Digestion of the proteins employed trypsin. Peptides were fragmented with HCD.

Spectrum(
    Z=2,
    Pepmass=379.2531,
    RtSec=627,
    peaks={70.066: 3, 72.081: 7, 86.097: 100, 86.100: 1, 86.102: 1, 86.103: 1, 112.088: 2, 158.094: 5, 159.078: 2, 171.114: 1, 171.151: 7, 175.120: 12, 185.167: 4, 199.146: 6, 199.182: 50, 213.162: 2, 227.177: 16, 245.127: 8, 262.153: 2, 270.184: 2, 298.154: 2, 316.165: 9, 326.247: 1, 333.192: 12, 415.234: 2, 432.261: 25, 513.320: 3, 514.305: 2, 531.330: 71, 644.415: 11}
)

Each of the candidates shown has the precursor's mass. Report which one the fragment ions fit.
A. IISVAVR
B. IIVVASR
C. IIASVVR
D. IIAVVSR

Answer: B, IIVVASR.

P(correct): 99%
Ion assignments:
mz,ion
72.081,imm(V)
86.097,imm(L/I)
112.088,imm(R-NH3)
158.094,y1-NH3
159.078,internal AS
171.114,internal VA
171.151,internal VV-CO
175.120,y1
185.167,internal IV-CO
199.146,internal VV
199.182,a2
213.162,internal IV
227.177,b2
245.127,y2-NH3
262.153,y2
270.184,internal VVA
316.165,y3-NH3
326.247,b3
333.192,y3
415.234,y4-NH3
432.261,y4
513.320,y5-H2O
514.305,y5-NH3
531.330,y5
644.415,y6